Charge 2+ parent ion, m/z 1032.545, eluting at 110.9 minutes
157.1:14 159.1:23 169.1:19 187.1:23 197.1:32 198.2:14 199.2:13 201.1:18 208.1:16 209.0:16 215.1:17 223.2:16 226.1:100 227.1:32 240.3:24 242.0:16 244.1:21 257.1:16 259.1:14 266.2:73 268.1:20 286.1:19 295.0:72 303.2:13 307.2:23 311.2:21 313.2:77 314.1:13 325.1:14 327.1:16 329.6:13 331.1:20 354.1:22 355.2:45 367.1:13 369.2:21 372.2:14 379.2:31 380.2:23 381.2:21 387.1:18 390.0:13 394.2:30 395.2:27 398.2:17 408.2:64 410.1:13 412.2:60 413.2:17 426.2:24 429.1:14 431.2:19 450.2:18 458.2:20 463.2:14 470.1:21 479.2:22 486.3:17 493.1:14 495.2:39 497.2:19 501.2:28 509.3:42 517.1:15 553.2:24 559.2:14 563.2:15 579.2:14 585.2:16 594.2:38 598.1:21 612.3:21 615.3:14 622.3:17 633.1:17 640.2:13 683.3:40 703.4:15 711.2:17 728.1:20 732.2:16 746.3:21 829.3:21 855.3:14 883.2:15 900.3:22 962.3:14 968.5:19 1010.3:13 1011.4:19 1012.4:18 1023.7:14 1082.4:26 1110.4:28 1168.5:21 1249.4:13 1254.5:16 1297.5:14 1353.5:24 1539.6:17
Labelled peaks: 244.1 -> y2 | 372.2 -> y3 | 509.3 -> y4 | 622.3 -> y5 | 1082.4 -> y9 | 1254.5 -> y11 | 1539.6 -> y14 | 197.1 -> b2 | 325.1 -> b3 | 412.2 -> b4 | 612.3 -> b6 | 226.1 -> y2-H2O | 355.2 -> y3-NH3 | 307.2 -> b3-H2O | 394.2 -> b4-H2O | 169.1 -> a2 | 497.2 -> a5 | 683.3 -> a7 | 1353.5 -> y12 or b13-H2O | 1023.7 -> precursor-H2O 2+ | 413.2 -> b4 13C
First choice: VPQSISVVTAEEMALHQPK (99%)
PTMs: none
Chemical formula: C90H150N24O29S
Theoretical neutral mass: 2063.0721 Da
Explained intensity: 27%
Bond coverage: 11 of 18
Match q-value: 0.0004
Protein's organism: Escherichia coli
Measured neutral mass: 2063.075 Da

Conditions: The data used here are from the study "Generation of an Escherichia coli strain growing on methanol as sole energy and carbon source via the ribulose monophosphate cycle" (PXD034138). The analysed material came from Escherichia coli. Experimental condition: material: cells. Proteolytic enzyme: trypsin. The mass spectrometer used for acquisition was Orbitrap Fusion Lumos. Fragment tolerance: 0.5 m/z.